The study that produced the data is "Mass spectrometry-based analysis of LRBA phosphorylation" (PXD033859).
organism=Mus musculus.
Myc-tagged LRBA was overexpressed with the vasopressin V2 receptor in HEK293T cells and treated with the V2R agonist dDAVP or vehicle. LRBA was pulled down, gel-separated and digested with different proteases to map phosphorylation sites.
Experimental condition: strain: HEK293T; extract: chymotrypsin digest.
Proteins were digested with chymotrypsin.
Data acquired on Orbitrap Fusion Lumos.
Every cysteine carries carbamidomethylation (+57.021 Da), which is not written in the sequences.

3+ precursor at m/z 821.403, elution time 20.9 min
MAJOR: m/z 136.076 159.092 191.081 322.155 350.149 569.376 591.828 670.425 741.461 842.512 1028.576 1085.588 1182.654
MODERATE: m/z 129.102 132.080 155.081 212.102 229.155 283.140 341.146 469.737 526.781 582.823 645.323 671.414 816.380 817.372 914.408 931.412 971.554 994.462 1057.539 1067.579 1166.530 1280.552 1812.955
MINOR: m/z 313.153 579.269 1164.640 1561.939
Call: YWN[+0.9840]GKSSGIGDNPGGETATPRAIL, 80%
Precursor neutral mass: 2461.187 Da
Peak assignments: 842.512 = y8 | 569.376 = y5 | 1182.654 = y12 | 1028.576 = y10 | 741.461 = y7 | 1085.588 = y11 | 136.076 = Y immonium | 322.155 = a2 | 670.425 = y6 | 350.149 = b2 | 591.828 = y12(2+) | 159.092 = W immonium | 1280.552 = b12 | 341.146 = int PGGE | 971.554 = y9 | 155.081 = int PG | 212.102 = int NP | 582.823 = y12-H2O(2+) | 1067.579 = y11-H2O | 994.462 = b9 | 1164.640 = y12-H2O